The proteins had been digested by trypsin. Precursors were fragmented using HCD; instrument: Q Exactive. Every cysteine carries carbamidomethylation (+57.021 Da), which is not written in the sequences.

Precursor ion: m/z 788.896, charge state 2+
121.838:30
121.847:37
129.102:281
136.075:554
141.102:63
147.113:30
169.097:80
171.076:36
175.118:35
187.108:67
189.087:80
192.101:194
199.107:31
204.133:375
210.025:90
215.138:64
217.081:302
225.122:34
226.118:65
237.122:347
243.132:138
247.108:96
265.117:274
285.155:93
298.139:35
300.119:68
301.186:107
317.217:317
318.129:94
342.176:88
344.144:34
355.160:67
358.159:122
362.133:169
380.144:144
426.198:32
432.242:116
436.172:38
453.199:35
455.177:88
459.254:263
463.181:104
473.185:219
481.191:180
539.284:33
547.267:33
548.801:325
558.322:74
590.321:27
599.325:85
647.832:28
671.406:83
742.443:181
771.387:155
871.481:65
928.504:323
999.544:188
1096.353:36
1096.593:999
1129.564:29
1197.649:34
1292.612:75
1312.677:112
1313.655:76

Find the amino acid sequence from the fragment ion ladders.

The precursor at m/z 788.896 with charge 2+ has a neutral mass of 1575.777 Da.

Take water plus a proton (19.018) as the start and read the y series from the C-terminus:
y1 147.113: +128.095 = K
y3 301.186: +154.073 = a gap that may be G + P (this step gives no order)
y5 459.254: +158.068 = a gap that may be A + S, or G + T (this step gives no order)
y6 558.322: +99.068 = V
y7 671.406: +113.084 = L/I
y8 742.443: +71.037 = A
y9 871.481: +129.038 = E
y10 928.504: +57.023 = G
y11 999.544: +71.040 = A
y12 1096.593: +97.049 = P
y13 1197.649: +101.056 = T
y14 1312.677: +115.028 = D
Intact peptide (MH+) less the final y ion: 264.11 = a gap that may be T + Y (this step gives no order)

We read the b series from the N-terminus, starting from a proton (1.007):
b2 265.117: +264.110 = a gap that may be T + Y (this step gives no order)
b3 380.144: +115.027 = D
b4 481.191: +101.047 = T

What the steps support is [264.110 Da]DTPAGEALV[158.068 Da][154.073 Da]K; they leave the rest open. L stands for leucine or isoleucine, which have the same mass.

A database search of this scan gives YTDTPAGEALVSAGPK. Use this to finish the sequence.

264.110: YT, 264.111 by calculation
158.068: SA, 158.069 by calculation
154.073: GP, 154.074 by calculation
Total: 1575.778 Da calculated, 1575.777 Da from the precursor.

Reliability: 0.99
Interpreted peaks:
y1-H2O	129.102
immonium Y	136.075
internal PA-CO	141.102
y1	147.113
internal PA	169.097
internal VS	187.108
internal TD-CO	189.087
internal TP	199.107
internal TD	217.081
internal PAG	226.118
a2	237.122
b2-H2O	247.108
b2	265.117
internal TDT-H2O	300.119
y3	301.186
internal TDT	318.129
internal PAGE	355.160
b3-H2O	362.133
b3	380.144
internal PAGEA	426.198
a4	453.199
y5	459.254
b4-H2O	463.181
b4	481.191
y12^2+	548.801
y6	558.322
y13-H2O^2+	590.321
y13^2+	599.325
y14-H2O^2+	647.832
y7	671.406
y8	742.443
y9	871.481
y10	928.504
y11	999.544
y12	1096.593
y13	1197.649
y14	1312.677